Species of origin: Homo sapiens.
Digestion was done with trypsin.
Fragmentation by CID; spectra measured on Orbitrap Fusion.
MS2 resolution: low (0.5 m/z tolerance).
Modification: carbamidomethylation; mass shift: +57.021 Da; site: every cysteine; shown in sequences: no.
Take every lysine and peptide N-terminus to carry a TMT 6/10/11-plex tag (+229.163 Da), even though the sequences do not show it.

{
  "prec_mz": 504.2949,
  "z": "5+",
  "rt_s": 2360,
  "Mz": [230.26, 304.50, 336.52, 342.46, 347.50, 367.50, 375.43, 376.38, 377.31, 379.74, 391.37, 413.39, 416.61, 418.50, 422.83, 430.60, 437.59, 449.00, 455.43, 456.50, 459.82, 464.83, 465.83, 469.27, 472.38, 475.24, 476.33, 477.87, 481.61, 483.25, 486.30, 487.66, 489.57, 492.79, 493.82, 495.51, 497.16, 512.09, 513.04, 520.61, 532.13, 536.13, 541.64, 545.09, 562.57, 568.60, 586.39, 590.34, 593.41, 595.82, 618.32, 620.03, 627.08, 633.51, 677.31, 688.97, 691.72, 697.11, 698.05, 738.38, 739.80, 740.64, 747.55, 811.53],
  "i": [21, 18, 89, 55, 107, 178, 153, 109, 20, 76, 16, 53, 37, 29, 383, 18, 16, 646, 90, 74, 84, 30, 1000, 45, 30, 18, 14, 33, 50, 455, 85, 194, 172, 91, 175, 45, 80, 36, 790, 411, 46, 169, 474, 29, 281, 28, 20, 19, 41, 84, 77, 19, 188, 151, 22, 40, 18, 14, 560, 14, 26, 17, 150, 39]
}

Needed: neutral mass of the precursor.
2516.438 Da, from (m/z − 1.00728) × 5.

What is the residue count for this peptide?
13 amino acid residues.

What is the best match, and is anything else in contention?
HGKEEPEEVQYKK
Confidence: secure
Other candidates: n/a

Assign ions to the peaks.
422.83	b7 3+
449.00	y3 2+
465.83	b8 3+
493.82	y8 3+
513.04	y4 2+
520.61	b5 2+
541.64	b10 3+
562.57	y5 2+
595.82	b11 3+
627.08	y6 2+
633.51	b7 2+
698.05	b8 2+
747.55	b9 2+
811.53	b10 2+

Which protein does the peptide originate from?
Focadhesin (FOCAD, Q5VW36), residues 918 to 930.

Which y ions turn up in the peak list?
y3, y4, y5, y6 and y8.

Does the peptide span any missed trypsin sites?
Missed cleavages: 2; C-terminal to K3 and K12.